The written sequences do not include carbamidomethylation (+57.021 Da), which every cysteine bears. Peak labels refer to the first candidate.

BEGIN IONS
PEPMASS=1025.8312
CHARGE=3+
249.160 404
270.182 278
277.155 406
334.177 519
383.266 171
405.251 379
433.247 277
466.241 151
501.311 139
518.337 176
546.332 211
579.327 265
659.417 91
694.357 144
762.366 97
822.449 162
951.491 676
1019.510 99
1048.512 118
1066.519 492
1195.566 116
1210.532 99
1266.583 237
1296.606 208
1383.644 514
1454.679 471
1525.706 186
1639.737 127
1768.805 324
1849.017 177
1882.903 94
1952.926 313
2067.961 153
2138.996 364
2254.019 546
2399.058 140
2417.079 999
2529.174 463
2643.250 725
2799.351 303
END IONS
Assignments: a2+ 249.160 | internal LGV 270.182 | b2+ 277.155 | b3+ 334.177 | internal LGVL 383.266 | a4+ 405.251 | b4+ 433.247 | y3+ 466.241 | a5+ 518.337 | b5+ 546.332 | y4+ 579.327 | b6+ 659.417 | y5+ 694.357 | y6+ 822.449 | y7+ 951.491 | y8-H2O+ 1048.512 | y8+ 1066.519 | y9+ 1195.566 | y10+ 1296.606 | y11+ 1383.644 | y12+ 1454.679 | y13+ 1525.706 | y14+ 1639.737 | y15+ 1768.805 | y17+ 1952.926 | y18+ 2067.961 | y19+ 2138.996 | b21+ 2254.019 | y21-H2O+ 2399.058 | y21+ 2417.079 | y23+ 2643.250 | y25+ 2799.351
Match: YLGVLLYDADAIENAASTEN[+0.9840]EKDLYQR
Probability: 0.99
Theoretical neutral mass: 3074.4720 Da; Error: -0.1 ppm; Explained intensity: 88%; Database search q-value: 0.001; Source protein: nitrate reductase (quinone) (narH, A0A427KG92); Position in protein: 268-294; Protein's organism: Enterobacter cloacae; Order not fixed by the main ion series: Y1-L2, Y7-D8, A11-I12, Y25-R27

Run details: The biological material was derived from Enterobacter cloacae. The sample: strain: ATCC 23355; material: cell lysate; extract: streptavidin enrichment of click-labelled proteins. The peptides result from digestion with trypsin. The instrument in this experiment was Q Exactive Plus. Fragment m/z values are singly charged equivalents where a charge could be assigned, and as recorded otherwise.